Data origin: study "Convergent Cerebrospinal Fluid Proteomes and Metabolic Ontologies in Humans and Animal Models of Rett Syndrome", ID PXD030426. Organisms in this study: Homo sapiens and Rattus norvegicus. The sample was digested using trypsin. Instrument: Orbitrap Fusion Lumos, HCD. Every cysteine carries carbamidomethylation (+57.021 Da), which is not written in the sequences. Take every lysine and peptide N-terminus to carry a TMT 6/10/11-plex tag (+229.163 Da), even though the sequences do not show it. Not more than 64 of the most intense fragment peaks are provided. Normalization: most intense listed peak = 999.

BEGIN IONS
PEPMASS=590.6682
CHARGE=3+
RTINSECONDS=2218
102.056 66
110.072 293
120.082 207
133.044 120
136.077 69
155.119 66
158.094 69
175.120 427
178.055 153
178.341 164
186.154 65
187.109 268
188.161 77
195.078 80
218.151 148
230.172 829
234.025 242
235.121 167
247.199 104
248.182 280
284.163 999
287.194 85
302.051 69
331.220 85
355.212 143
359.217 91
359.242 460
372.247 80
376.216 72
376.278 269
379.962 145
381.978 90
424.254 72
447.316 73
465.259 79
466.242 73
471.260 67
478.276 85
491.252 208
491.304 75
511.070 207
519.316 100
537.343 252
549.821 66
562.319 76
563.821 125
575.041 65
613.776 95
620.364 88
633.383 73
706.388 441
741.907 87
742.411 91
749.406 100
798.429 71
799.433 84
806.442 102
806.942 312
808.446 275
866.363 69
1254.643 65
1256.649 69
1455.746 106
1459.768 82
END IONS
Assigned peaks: 175.120: y1 | 359.242: y3 | 742.411: y11++ | 287.194: b1 | 424.254: b2 | 563.821: b6++ | 706.388: b9++ | 741.907: b10++ | 158.094: y1-NH3 | 102.056: immonium E | 110.072: immonium H | 230.172: tag ion
Best candidate: GHSEKEVADAIR
Reliability: 0.99
Modified residues: only the fixed ones; Formula: C70[13C]8H130N20[15N]2O24; Error: -0.5 ppm; Explained intensity: 30%; Backbone bonds with an ion: 6 of 11; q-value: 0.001; Protein: 45 kDa calcium-binding protein (SDF4, Q9BRK5); Protein positions: 171-182; Organism: Homo sapiens